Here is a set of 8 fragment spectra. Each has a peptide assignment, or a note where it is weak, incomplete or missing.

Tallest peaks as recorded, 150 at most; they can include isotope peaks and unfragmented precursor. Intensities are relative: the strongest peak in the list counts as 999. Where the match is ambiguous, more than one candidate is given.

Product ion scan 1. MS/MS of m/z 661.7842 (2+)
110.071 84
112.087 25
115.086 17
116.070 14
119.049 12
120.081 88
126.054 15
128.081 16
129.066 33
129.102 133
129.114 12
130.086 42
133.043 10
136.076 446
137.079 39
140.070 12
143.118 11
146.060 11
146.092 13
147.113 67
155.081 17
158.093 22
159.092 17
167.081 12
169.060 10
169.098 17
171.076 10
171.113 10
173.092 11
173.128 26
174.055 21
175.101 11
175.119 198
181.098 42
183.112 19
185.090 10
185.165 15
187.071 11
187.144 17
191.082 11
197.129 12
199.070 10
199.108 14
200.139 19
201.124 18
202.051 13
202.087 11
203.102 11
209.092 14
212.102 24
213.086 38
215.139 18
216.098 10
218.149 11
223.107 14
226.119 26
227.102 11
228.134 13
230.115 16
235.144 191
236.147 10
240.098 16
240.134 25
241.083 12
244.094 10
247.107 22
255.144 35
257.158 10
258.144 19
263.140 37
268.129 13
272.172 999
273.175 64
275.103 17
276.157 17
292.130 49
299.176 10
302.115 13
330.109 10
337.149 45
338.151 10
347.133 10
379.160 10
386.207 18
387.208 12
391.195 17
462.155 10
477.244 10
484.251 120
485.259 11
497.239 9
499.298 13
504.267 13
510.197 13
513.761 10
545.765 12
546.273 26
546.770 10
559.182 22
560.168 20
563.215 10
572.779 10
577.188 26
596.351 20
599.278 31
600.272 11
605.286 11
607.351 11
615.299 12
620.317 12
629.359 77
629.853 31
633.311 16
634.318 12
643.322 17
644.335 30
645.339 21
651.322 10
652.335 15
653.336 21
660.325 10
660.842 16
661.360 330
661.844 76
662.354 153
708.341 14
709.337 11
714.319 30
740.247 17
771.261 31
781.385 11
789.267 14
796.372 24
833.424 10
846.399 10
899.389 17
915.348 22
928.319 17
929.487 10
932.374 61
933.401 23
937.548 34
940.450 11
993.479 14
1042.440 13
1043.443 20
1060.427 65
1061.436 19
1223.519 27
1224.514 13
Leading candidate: VYQW[Dioxidation]DDPDPR
Match confidence: 90%
Precursor neutral mass: 1321.554 Da
Peak labels:
* 112.09 = imm. R-NH3
* 129.11 = imm. R
* 136.08 = imm. Y
* 137.08 = imm. Y isotope
* 158.09 = y1-NH3
* 159.09 = imm. W
* 175.12 = y1
* 185.09 = int DP-CO
* 213.09 = int DP
* 235.14 = a2
* 236.15 = a2 isotope
* 255.14 = y2-NH3
* 263.14 = b2
* 272.17 = y2
* 273.18 = y2 isotope
* 292.13 = int YQ
* 347.13 = int QW[Dioxidation]
* 391.20 = b3
* 484.25 = y4
* 510.20 = int YQW[Dioxidation]
* 577.19 = int QW[Dioxidation]DD
* 599.28 = y5
* 915.35 = y7-NH3
* 932.37 = y7
* 1060.43 = y8
* 1061.44 = y8 isotope

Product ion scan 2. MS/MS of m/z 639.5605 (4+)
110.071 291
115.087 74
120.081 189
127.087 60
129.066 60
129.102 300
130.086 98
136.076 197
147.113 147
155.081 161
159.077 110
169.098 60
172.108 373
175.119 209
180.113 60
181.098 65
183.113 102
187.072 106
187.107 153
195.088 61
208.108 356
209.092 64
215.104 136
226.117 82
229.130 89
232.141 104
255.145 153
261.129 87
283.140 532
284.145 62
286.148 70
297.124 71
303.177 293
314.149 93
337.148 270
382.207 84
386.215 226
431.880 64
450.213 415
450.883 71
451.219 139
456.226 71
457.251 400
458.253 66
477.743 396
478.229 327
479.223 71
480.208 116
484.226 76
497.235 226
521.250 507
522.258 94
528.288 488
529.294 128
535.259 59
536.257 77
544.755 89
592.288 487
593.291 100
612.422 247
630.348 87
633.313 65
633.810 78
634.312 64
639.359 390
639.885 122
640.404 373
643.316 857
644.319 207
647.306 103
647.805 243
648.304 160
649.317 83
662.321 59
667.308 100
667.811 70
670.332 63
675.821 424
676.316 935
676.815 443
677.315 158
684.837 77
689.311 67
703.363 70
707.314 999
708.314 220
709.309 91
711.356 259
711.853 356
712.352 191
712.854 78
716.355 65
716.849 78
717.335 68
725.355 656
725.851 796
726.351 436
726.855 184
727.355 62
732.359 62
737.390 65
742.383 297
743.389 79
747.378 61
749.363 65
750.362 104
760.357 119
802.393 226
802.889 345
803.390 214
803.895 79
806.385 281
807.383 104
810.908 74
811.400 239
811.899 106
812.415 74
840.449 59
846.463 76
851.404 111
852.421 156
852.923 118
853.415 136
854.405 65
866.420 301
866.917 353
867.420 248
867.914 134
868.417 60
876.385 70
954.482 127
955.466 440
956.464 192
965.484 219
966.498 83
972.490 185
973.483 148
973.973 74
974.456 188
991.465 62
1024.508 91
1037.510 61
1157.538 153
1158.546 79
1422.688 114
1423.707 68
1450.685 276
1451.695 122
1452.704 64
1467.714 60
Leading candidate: QPQFISRDW[Oxidation]HGVPGQVDAAM[Oxidation]AGR
Match confidence: 70%
Precursor neutral mass: 2554.213 Da
Peak labels:
* 110.07 = imm. H
* 120.08 = imm. F
* 127.09 = int PG-CO
* 129.07 = int AG
* 155.08 = int PG
* 159.08 = int DA-CO
* 175.12 = y1
* 187.07 = int DA
* 187.11 = int VD-CO
* 195.09 = int HG
* 208.11 = b2-H2O
* 209.09 = b2-NH3
* 215.10 = int VD
* 226.12 = b2
* 229.13 = y5-CH4SO^2+
* 232.14 = y2
* 261.13 = y5^2+
* 283.14 = int PGQ
* 284.15 = int PGQ isotope
* 286.15 = y3-NH3
* 303.18 = y3
* 337.15 = b3-NH3
* 382.21 = int VPGQ
* 386.22 = y4-CH4SO
* 450.21 = y4
* 451.22 = y4 isotope
* 457.25 = y5-CH4SO
* 458.25 = y5-CH4SO isotope
* 477.74 = b8-H2O^2+
* 497.24 = int PGQVD
* 521.25 = y5
* 522.26 = y5 isotope
* 528.29 = y6-CH4SO
* 529.29 = y6-CH4SO isotope
* 592.29 = y6
* 593.29 = y6 isotope
* 643.32 = y7-CH4SO
* 644.32 = y7-CH4SO isotope
* 647.31 = b10-H2O^2+
* 647.81 = b10-NH3^2+
* 648.30 = b10-NH3^2+ isotope
* 675.82 = b11-H2O^2+
* 676.32 = b11-NH3^2+
* 676.82 = b11-NH3^2+ isotope
* 677.32 = b11-NH3^2+ 2nd isotope
* 689.31 = y7-H2O
* 707.31 = y7
* 708.31 = y7 isotope
* 725.36 = b12-H2O^2+
* 725.85 = b12-NH3^2+
* 726.35 = b12-NH3^2+ isotope
* 726.86 = b12-NH3^2+ 2nd isotope
* 727.36 = b12-NH3^2+ 3rd isotope
* 742.38 = y8-CH4SO
* 743.39 = y8-CH4SO isotope
* 802.39 = b14-H2O^2+
* 802.89 = b14-NH3^2+
* 803.39 = b14-NH3^2+ isotope
* 803.90 = b14-NH3^2+ 2nd isotope
* 806.39 = y8
* 807.38 = y8 isotope
* 811.40 = b14^2+
* 811.90 = b14^2+ isotope
* 866.42 = b15-H2O^2+
* 866.92 = b15-NH3^2+
* 867.42 = b15-NH3^2+ isotope
* 867.91 = b15-NH3^2+ 2nd isotope
* 868.42 = b15-NH3^2+ 3rd isotope
* 954.48 = b8-H2O
* 955.47 = b8-NH3
* 956.46 = b8-NH3 isotope
* 972.49 = b8
* 991.47 = y10
* 1157.54 = b9-NH3
* 1158.55 = b9-NH3 isotope
* 1450.69 = b12-NH3
* 1451.70 = b12-NH3 isotope
* 1452.70 = b12-NH3 2nd isotope
* 1467.71 = b12

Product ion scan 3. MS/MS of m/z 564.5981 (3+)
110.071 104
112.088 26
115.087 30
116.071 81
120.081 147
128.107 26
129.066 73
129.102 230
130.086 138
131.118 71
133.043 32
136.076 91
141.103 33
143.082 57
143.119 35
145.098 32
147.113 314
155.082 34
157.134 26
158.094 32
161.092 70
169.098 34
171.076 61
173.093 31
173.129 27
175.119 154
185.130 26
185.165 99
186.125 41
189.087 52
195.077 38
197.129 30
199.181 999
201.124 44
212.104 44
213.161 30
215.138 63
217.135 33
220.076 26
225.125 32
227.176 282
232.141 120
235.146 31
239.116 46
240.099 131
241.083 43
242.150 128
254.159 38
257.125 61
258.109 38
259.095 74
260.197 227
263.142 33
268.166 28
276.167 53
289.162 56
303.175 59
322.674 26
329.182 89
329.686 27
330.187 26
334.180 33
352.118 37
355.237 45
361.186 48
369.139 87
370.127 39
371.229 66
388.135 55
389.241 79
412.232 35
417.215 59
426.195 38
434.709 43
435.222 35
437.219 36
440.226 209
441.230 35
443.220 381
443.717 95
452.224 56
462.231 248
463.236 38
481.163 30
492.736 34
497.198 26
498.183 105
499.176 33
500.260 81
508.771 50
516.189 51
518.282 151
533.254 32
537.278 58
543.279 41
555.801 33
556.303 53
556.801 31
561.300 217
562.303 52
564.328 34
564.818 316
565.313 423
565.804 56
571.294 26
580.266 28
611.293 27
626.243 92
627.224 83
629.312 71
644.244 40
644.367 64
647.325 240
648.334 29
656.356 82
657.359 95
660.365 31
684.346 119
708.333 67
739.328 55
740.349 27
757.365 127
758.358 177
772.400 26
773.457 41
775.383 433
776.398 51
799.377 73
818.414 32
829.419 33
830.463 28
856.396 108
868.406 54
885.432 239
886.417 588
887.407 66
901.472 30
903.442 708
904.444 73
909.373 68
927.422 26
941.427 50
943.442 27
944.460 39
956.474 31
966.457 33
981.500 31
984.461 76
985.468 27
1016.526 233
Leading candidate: RPGEPFN[Deamidated]GQM[Oxidation]VTEGR
Match confidence: 99%
Precursor neutral mass: 1690.772 Da
Peak labels:
* 112.09 = imm. R-NH3
* 120.08 = imm. F
* 158.09 = y1-NH3
* 175.12 = y1
* 212.10 = b4-NH3^2+
* 232.14 = y2
* 254.16 = b2
* 361.19 = y3
* 412.23 = a4
* 440.23 = b4
* 441.23 = b4 isotope
* 462.23 = y4
* 463.24 = y4 isotope
* 492.74 = b9^2+
* 537.28 = b5
* 561.30 = y5
* 562.30 = y5 isotope
* 656.36 = a6
* 684.35 = b6
* 708.33 = y6
* 772.40 = y7-CH4SO
* 799.38 = b7
* 829.42 = y8-CH4SO
* 856.40 = b8
* 966.46 = b9-H2O
* 984.46 = b9
* 985.47 = b9 isotope

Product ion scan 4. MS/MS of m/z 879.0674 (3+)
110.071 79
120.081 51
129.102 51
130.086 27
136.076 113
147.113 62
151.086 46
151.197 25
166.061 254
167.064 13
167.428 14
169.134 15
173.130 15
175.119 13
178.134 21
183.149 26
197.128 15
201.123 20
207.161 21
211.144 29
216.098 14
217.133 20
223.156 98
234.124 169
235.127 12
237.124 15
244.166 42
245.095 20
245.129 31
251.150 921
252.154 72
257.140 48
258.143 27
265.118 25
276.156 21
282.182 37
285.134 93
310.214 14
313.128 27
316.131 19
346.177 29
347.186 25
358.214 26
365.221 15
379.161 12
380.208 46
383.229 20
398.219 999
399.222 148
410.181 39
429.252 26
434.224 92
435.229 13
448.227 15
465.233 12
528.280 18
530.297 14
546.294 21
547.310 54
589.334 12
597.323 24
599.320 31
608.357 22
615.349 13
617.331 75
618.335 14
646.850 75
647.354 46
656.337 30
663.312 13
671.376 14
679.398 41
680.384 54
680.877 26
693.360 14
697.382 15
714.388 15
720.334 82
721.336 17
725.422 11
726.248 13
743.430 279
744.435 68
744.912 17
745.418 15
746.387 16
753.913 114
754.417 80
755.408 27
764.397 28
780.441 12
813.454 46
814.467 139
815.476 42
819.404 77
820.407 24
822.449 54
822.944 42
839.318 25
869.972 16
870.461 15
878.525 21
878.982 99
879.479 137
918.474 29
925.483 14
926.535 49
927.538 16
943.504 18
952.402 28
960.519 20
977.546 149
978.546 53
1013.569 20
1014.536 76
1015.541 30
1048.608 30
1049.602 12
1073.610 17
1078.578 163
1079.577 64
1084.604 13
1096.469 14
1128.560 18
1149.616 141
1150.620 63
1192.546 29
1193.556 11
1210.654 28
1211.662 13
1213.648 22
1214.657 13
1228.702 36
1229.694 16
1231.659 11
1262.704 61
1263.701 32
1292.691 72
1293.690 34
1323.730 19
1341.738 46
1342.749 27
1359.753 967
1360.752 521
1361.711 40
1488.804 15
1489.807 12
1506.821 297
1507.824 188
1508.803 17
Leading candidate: SQM[Dioxidation]ESMLISGYALNC[Carbamidomethyl]VVGSQGM[Oxidation]PK
Match confidence: 20%
Runners-up: SQMESM[Dioxidation]LISGYALNC[Carbamidomethyl]VVGSQGM[Oxidation]PK - 15%
These differ only in where the modification sits.
Precursor neutral mass: 2634.180 Da
Peak labels for the first candidate:
* 129.10 = y1-H2O
* 130.09 = y1-NH3
* 136.08 = imm. Y
* 147.11 = y1
* 216.10 = b2
* 244.17 = y2
* 448.23 = y4
* 599.32 = y6-CH4SO
* 656.34 = y7-CH4SO
* 663.31 = y6
* 720.33 = y7
* 721.34 = y7 isotope
* 726.25 = b6
* 755.41 = y8-CH4SO
* 819.40 = y8
* 820.41 = y8 isotope
* 839.32 = b7
* 918.47 = y9
* 952.40 = b8
* 1096.47 = b10
* 1192.55 = y11
* 1193.56 = y11 isotope

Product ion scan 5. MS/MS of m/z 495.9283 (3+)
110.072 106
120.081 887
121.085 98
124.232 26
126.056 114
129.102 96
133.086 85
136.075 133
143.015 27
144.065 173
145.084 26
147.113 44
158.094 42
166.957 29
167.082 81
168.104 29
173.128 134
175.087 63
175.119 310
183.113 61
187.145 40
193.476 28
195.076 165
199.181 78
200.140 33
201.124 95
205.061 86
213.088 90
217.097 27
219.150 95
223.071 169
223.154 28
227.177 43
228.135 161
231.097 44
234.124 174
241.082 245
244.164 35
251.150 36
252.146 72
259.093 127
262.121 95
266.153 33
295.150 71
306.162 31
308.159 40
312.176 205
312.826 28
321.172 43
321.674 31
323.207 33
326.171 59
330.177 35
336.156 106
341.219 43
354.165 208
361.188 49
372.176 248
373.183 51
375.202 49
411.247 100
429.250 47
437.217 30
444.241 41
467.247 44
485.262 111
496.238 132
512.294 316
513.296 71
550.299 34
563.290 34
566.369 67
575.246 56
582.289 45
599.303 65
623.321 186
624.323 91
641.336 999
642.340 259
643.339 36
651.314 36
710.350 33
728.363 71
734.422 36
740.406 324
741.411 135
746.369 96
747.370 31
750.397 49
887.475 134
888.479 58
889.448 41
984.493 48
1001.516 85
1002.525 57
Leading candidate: [Acetyl]-ESLLNFVETVHR
Match confidence: 85%
Precursor neutral mass: 1484.763 Da
Peak labels:
* 110.07 = imm. H
* 120.08 = imm. F
* 121.09 = imm. F isotope
* 144.07 = a1
* 158.09 = y1-NH3
* 173.13 = int SL-CO
* 175.12 = y1
* 183.11 = int SL-H2O
* 199.18 = int LL-CO
* 200.14 = int LN-CO
* 201.12 = int SL
* 227.18 = int LL
* 228.14 = int LN
* 231.10 = a2
* 234.12 = int NF-CO
* 241.08 = b2-H2O
* 259.09 = b2
* 262.12 = int NF
* 295.15 = y2-NH3
* 312.18 = y2
* 321.17 = y5^2+
* 321.67 = y5^2+ isotope
* 341.22 = int LLN
* 354.17 = b3-H2O
* 361.19 = int NFV
* 372.18 = b3
* 373.18 = b3 isotope
* 375.20 = int LNF
* 411.25 = y3
* 444.24 = y7^2+
* 467.25 = b4-H2O
* 485.26 = b4
* 512.29 = y4
* 513.30 = y4 isotope
* 599.30 = b5
* 623.32 = y5-H2O
* 624.32 = y5-H2O isotope
* 641.34 = y5
* 642.34 = y5 isotope
* 643.34 = y5 2nd isotope
* 728.36 = b6-H2O
* 740.41 = y6
* 741.41 = y6 isotope
* 746.37 = b6
* 747.37 = b6 isotope
* 887.48 = y7
* 888.48 = y7 isotope
* 984.49 = y8-NH3
* 1001.52 = y8
* 1002.53 = y8 isotope

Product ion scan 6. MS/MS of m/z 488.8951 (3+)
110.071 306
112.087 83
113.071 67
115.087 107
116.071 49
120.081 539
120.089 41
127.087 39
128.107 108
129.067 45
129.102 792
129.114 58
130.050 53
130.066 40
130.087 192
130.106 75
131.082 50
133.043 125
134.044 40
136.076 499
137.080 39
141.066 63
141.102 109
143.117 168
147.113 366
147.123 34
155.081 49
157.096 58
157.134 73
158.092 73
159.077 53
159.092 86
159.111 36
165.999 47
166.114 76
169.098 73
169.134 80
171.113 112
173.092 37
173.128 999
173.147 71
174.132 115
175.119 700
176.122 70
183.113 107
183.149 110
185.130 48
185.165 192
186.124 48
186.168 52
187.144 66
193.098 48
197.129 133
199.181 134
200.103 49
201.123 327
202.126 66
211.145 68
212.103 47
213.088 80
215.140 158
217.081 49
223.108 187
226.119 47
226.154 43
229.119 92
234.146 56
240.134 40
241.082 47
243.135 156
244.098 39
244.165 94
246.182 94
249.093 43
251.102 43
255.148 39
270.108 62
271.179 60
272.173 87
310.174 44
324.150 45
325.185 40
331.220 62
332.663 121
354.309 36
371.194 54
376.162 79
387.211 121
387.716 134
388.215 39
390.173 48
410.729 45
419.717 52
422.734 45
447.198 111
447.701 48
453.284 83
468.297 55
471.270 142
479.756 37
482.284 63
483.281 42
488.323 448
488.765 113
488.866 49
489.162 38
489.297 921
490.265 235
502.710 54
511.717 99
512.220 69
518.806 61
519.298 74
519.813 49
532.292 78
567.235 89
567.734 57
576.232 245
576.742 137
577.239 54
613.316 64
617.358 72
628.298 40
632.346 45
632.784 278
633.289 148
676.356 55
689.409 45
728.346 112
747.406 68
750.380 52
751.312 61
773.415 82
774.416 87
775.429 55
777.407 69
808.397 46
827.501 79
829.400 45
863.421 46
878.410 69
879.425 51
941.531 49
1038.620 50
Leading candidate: SLIEEGGDW[Dioxidation]DRR
Match confidence: 85%
Precursor neutral mass: 1463.663 Da
Peak labels:
* 112.09 = imm. R-NH3
* 129.11 = imm. R
* 158.09 = y1-NH3
* 159.09 = imm. W
* 166.11 = y2^2+
* 173.13 = a2
* 174.13 = a2 isotope
* 175.12 = y1
* 176.12 = y1 isotope
* 183.11 = b2-H2O
* 201.12 = b2
* 202.13 = b2 isotope
* 324.15 = y4-NH3^2+
* 331.22 = y2
* 332.66 = y4^2+
* 390.17 = y5^2+
* 447.20 = y7^2+
* 447.70 = y7^2+ isotope
* 502.71 = y8-H2O^2+
* 511.72 = y8^2+
* 512.22 = y8^2+ isotope
* 567.24 = y9-H2O^2+
* 567.73 = y9-H2O^2+ isotope
* 576.23 = y9^2+
* 632.78 = y10^2+
* 633.29 = y10^2+ isotope

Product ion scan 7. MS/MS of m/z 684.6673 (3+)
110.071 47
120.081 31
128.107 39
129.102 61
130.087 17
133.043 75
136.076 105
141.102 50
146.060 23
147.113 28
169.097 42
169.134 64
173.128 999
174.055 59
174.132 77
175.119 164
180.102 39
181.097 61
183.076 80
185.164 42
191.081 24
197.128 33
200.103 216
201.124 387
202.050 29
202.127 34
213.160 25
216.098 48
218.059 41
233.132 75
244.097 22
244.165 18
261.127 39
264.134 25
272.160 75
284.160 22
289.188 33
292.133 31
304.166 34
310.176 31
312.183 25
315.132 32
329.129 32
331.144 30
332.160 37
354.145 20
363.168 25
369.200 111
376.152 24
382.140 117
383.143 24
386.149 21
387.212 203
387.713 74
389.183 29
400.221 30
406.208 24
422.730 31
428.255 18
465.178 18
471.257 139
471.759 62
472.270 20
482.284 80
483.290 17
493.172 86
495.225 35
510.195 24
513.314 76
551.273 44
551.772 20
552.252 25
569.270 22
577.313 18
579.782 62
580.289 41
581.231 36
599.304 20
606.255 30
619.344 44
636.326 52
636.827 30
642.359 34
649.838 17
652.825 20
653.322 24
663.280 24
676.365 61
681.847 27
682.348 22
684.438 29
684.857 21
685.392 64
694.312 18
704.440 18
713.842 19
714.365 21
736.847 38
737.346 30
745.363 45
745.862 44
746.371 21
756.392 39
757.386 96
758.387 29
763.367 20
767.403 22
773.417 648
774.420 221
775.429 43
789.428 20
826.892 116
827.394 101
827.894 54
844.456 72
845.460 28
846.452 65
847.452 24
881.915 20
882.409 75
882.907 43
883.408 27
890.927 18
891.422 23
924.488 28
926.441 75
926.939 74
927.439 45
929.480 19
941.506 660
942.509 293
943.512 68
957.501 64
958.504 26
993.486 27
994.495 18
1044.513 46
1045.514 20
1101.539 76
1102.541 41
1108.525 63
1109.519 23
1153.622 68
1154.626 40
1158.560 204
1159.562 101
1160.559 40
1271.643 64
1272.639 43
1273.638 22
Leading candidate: no peptide assigned
Precursor neutral mass: 2050.980 Da

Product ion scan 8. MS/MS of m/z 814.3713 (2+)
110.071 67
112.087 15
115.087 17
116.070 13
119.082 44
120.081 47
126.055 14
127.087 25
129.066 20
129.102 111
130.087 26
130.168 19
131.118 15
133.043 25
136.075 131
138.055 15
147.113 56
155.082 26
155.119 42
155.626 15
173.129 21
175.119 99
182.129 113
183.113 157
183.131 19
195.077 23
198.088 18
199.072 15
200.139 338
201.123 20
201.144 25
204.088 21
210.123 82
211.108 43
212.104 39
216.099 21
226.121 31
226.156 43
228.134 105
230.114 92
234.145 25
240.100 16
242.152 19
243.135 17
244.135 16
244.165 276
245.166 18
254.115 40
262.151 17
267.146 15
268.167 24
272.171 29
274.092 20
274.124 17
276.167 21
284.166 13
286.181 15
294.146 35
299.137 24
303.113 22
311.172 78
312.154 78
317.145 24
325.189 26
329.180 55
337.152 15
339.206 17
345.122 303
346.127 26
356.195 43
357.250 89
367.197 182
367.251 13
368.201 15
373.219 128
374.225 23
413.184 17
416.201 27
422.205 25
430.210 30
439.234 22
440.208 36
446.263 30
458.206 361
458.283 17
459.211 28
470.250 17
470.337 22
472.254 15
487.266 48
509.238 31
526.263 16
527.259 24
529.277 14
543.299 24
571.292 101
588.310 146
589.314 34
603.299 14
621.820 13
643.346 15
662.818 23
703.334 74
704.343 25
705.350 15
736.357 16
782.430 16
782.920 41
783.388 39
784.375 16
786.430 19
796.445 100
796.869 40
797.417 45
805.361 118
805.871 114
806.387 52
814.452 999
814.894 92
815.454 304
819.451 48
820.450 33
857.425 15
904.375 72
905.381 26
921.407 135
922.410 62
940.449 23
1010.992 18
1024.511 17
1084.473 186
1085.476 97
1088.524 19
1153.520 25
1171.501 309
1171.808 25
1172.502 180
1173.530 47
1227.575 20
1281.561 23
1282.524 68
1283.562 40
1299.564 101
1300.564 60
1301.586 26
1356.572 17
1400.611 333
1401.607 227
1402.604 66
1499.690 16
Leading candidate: QVTQSYW[Dioxidation]DTNPTR
Match confidence: 90%
Precursor neutral mass: 1626.728 Da
Peak labels:
* 112.09 = imm. R-NH3
* 136.08 = imm. Y
* 173.13 = int VT-CO
* 175.12 = y1
* 183.11 = int VT-H2O
* 198.09 = int QS-H2O
* 200.14 = a2
* 201.12 = int VT
* 201.14 = a2 isotope
* 210.12 = b2-H2O
* 211.11 = b2-NH3
* 212.10 = int NP
* 216.10 = int QS
* 228.13 = b2
* 230.11 = int TQ
* 276.17 = y2
* 299.14 = int TQS-H2O
* 311.17 = b3-H2O
* 312.15 = b3-NH3
* 317.15 = int TQS
* 329.18 = b3
* 356.20 = y3-NH3
* 373.22 = y3
* 374.23 = y3 isotope
* 439.23 = b4-H2O
* 440.21 = b4-NH3
* 487.27 = y4
* 526.26 = b5-H2O
* 571.29 = y5-NH3
* 588.31 = y5
* 589.31 = y5 isotope
* 703.33 = y6
* 704.34 = y6 isotope
* 705.35 = y6 2nd isotope
* 805.36 = precursor-H2O^2+
* 904.38 = y7-NH3
* 905.38 = y7-NH3 isotope
* 921.41 = y7
* 922.41 = y7 isotope
* 1084.47 = y8
* 1085.48 = y8 isotope
* 1171.50 = y9
* 1172.50 = y9 isotope
* 1281.56 = y10-H2O
* 1282.52 = y10-NH3
* 1299.56 = y10
* 1300.56 = y10 isotope
* 1400.61 = y11
* 1401.61 = y11 isotope
* 1402.60 = y11 2nd isotope
* 1499.69 = y12

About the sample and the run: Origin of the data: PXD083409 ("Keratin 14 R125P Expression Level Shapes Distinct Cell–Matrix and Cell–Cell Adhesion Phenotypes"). Source organism: Homo sapiens. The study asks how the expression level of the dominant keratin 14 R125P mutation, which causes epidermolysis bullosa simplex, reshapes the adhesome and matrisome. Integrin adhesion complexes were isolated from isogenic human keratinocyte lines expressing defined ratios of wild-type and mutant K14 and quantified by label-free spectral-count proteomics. Protease: trypsin. MS/MS acquired on Q Exactive HF.